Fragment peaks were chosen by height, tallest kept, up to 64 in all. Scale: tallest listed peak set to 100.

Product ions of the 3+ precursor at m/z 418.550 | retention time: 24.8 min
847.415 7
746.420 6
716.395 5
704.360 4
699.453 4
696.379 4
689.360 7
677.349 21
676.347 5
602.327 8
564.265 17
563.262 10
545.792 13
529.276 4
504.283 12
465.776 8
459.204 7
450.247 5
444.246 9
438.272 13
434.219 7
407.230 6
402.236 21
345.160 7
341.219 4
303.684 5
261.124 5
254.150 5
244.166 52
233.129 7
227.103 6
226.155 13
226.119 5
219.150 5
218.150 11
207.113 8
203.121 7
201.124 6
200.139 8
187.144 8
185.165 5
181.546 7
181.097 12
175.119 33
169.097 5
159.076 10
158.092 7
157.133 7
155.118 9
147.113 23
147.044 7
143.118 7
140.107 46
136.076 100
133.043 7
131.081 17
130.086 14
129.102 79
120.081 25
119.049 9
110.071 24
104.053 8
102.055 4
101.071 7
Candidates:
#1 YC[Carbamidomethyl]K[Propionyl]NKPYPK (confidence 80%)
#2 YC[Carbamidomethyl]KNK[Propionyl]PYPK (confidence 10%)
Peaks accounted for for the leading candidate:
129.102	y1-H2O+
130.086	y1-NH3+
133.043	imm(C(cam))
136.076	imm(Y)
147.113	y1+
226.155	y2-H2O+
244.166	y2+
407.230	y3+
459.204	C[Carbamidomethyl]K[Propionyl]N internal
465.776	y7++
504.283	y4+
545.792	y8++
746.420	y6+
847.415	b6+

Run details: Species in the dataset: Escherichia coli and Homo sapiens. Conditions of this sample: strain: A549; material: cells; treatment: 4% formaldehyde fixation; dose: 1 mM labeling reagent; time: 30 min labeling; medium: Ham's F-12K with 10% FBS. Protease used: trypsin. How were the spectra acquired? On Orbitrap Eclipse, using HCD.